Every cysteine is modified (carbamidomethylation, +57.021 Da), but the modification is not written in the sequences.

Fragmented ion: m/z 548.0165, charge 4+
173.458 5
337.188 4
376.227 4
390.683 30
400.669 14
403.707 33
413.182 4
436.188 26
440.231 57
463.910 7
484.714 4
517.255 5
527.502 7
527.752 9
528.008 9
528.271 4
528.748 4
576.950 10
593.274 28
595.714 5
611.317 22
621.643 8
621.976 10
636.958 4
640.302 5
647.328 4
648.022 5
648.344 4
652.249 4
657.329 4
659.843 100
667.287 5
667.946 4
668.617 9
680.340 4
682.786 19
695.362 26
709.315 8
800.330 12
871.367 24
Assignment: YYAELCAPPGNSDPEHLKK [very likely]
Elemental formula: C97H145N25O31S; Calculated monoisotopic mass: 2188.0259 Da; Precursor mass error: +5.0 ppm; Bonds covered: 6 of 18; Source protein: Phosphopentomutase (Pgm2, Q7TSV4); Residues: 576-594; Organism: Mus musculus; Neutral mass: 2188.037 Da; Stretches of unproven order: A3-L5, P9-D13, P14-K19
Matched peaks: 376.227 (y6++) | 440.231 (y12+++) | 463.910 (y13+++) | 517.255 (y14+++) | 611.317 (y11++) | 621.643 (y17+++) | 621.976 (y17+++ 13C) | 640.302 (b5+) | 659.843 (y12++) | 695.362 (y13++) | 800.330 (b6+) | 871.367 (b7+)

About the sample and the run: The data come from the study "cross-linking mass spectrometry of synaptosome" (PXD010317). The sample analysed here came from Mus musculus. The sample: run type: fraction series; strain: C57BL/6; material: cerebellum; extract: synaptosome fraction; treatment: DSSO cross-linking; fraction: SCX fraction 18. Protein cleavage by trypsin. MS/MS on LTQ Orbitrap Elite, fragmentation by CID.